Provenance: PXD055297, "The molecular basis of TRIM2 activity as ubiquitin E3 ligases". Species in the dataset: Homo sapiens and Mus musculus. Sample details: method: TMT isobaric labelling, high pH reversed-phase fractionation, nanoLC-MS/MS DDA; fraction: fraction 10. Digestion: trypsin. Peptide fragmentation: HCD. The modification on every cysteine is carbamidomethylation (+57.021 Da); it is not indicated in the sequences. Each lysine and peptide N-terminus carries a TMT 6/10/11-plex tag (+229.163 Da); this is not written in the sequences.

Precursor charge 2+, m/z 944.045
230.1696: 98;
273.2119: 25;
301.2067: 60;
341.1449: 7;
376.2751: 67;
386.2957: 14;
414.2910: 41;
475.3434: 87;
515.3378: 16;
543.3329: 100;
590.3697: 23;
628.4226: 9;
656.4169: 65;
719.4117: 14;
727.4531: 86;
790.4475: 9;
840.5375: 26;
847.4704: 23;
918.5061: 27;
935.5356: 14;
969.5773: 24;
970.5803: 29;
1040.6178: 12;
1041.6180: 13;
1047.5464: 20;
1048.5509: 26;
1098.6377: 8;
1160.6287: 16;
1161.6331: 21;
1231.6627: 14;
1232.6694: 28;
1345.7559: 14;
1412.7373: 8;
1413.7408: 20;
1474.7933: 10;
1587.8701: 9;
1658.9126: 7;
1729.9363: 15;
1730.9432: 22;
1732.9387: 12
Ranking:
#1 ALELAIEAGAEDVK	99%
PTMs: only the fixed ones
Formula: C78[13C]8H145N17[15N]2O27
Calculated monoisotopic mass: 1886.0766 Da
Cleavages seen: 13 of 13
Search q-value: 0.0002
Source protein: Translational activator of cytochrome c oxidase 1 (Taco1, Q8K0Z7)
Position in protein: 203-216
Organism: Mus musculus
Precursor neutral mass: 1886.075 Da
Ions assigned: intact tag 230.1696, a1 273.2119, b1 301.2067, y1 376.2751, a2 386.2957, b2 414.2910, y2 475.3434, a3 515.3378, b3 543.3329, y3 590.3697, a4 628.4226, b4 656.4169, y4 719.4117, b5 727.4531, y5 790.4475, b6 840.5375, y6 847.4704, y7 918.5061, parent-17^2+ 935.5356, b7 969.5773, b7 13C 970.5803, b8 1040.6178, b8 13C 1041.6180, y8 1047.5464, y8 13C 1048.5509, y9 1160.6287, y9 13C 1161.6331, y10 1231.6627, b12 1412.7373